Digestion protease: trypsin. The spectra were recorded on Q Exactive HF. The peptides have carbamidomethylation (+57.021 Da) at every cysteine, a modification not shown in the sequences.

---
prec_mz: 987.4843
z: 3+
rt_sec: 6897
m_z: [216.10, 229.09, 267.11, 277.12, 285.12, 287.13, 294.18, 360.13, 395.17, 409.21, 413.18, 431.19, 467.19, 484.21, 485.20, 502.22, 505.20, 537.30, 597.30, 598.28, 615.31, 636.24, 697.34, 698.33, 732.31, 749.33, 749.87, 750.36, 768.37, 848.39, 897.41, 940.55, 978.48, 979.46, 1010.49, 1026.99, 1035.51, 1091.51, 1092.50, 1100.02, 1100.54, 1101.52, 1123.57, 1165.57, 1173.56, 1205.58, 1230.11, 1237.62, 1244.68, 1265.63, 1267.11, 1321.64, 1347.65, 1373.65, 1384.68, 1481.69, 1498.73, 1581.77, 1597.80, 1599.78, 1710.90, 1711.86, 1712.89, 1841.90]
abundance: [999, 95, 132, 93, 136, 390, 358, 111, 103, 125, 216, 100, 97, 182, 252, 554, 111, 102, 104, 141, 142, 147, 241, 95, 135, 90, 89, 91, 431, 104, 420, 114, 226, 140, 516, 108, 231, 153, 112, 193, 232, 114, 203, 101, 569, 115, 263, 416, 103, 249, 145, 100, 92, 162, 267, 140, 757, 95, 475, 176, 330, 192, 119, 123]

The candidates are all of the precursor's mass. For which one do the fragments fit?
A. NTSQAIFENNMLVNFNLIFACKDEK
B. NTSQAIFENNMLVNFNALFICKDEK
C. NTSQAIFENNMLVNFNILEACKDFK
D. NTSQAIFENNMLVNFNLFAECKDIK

NTSQAIFENNMLVNFNILEACKDFK, listed as C.

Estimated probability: 99%
Assigned peaks: {"y2": 294.18, "y3": 409.21, "y4": 537.30, "y5": 697.34, "y6": 768.37, "y7": 897.41, "y8": 1010.49, "y9": 1123.57, "y10": 1237.62, "y11": 1384.68, "y12": 1498.73, "y12++": 749.87, "y13": 1597.80, "y14": 1710.90, "y15": 1841.90, "y16++": 978.48, "y17++": 1035.51, "y18++": 1100.02, "y19++": 1173.56, "y20++": 1230.11, "y21++": 1265.63, "b2": 216.10, "b4": 431.19, "b5": 502.22, "b6": 615.31, "y6-H2O": 750.36, "y12-NH3": 1481.69, "y17-NH3++": 1026.99, "y18-NH3++": 1091.51, "b3-H2O": 285.12, "b4-H2O": 413.18, "b5-H2O": 484.21, "b5-NH3": 485.20, "b6-H2O": 597.30, "b6-NH3": 598.28, "int. NN": 229.09, "int. FE": 277.12, "int. SQA": 287.13, "int. NNM": 360.13, "int. FENN": 505.20}